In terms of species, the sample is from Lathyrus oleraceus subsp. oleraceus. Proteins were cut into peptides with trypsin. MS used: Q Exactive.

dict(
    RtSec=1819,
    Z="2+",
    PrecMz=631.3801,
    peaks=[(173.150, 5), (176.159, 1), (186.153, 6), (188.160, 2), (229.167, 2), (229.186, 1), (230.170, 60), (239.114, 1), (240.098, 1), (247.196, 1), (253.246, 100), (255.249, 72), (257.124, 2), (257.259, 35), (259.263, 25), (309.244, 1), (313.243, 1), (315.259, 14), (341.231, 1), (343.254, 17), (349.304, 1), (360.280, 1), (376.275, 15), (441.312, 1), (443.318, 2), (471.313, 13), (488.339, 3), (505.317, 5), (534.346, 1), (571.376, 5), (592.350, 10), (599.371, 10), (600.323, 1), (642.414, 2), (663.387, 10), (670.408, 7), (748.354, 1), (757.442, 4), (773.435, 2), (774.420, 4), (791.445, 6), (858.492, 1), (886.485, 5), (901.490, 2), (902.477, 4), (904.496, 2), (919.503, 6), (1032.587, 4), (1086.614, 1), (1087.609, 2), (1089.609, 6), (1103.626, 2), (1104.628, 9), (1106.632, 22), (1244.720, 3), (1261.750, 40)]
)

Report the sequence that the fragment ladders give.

The precursor at m/z 631.3801, charge 2+, has a neutral mass of 1260.746 Da.

The y series goes from the C-terminus, and its starting value is water plus a proton (19.018):
y1 376.275: +357.257 = K(+229.16)
y2 505.317: +129.042 = E
y3 592.350: +87.033 = S
y4 663.387: +71.037 = A
y5 791.445: +128.058 = Q
y6 919.503: +128.058 = Q
Gap from the last y ion to MH+: 342.25 = L/I with the terminal +229.16

b series | from N-terminus | start H+ (1.007):
b1 343.254: +342.247 = L/I with the terminal +229.16
b2 471.313: +128.059 = Q
b3 599.371: +128.058 = Q
b4 670.408: +71.037 = A
b5 757.442: +87.034 = S
b6 886.485: +129.043 = E
How far from the last b ion to MH+ minus water? 357.26 = K(+229.16)

Calculated mass 1260.744 Da; matched peptide [TMT6plex]-LQQASEK[TMT6plex]. Telling L from I takes more than these masses.

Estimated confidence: 0.99
Peak identities:
230.17  cleaved tag
1261.75  precursor+
343.25  b1+
376.28  y1+
315.26  a1+
471.31  b2+
663.39  y4+
592.35  y3+
599.37  b3+
670.41  b4+
791.45  y5+
919.50  y6+
571.38  a3+
505.32  y2+
886.49  b6+
902.48  y6-NH3+
774.42  y5-NH3+
757.44  b5+
443.32  a2+
642.41  a4+
773.44  y5-H2O+
901.49  y6-H2O+
858.49  a6+